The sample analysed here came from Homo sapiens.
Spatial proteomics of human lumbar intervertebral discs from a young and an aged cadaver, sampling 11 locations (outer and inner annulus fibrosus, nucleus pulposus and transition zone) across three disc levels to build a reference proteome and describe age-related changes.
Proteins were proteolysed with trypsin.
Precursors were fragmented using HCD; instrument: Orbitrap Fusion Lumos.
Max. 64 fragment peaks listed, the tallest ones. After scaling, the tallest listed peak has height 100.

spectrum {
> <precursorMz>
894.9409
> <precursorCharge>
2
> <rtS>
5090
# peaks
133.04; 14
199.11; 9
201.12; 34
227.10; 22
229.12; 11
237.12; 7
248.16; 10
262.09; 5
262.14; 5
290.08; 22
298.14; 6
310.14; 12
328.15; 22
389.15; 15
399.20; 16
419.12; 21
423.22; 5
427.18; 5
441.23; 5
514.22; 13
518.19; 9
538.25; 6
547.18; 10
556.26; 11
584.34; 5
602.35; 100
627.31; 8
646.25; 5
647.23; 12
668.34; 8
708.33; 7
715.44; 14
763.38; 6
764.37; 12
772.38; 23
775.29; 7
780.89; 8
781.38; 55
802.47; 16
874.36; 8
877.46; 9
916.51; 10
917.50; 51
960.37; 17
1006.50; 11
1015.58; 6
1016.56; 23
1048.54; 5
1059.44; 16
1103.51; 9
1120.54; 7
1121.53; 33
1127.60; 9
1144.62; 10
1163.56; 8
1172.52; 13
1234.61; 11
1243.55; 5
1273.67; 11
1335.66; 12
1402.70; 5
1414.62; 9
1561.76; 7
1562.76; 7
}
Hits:
1. DLPETLNELHLDHN[Deamidated]K	0.98
PTMs: deamidation on N14; Calculated monoisotopic mass: 1787.8690 Da; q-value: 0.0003; From protein: Biglycan (BGN, P21810); Protein positions: 226-240
Peaks accounted for: 262.14 [y2+], 399.20 [y3+], 514.22 [y4+], 627.31 [y5+], 764.37 [y6+], 877.46 [y7+], 1006.50 [y8+], 1120.54 [y9+], 780.89 [y13++], 229.12 [b2+], 556.26 [b5+], 1103.51 [y9-NH3+], 772.38 [y13-NH3++], 538.25 [b5-H2O+], 201.12 [a2+], 310.14 [internal PET-H2O], 328.15 [internal PET], 441.23 [internal LPET]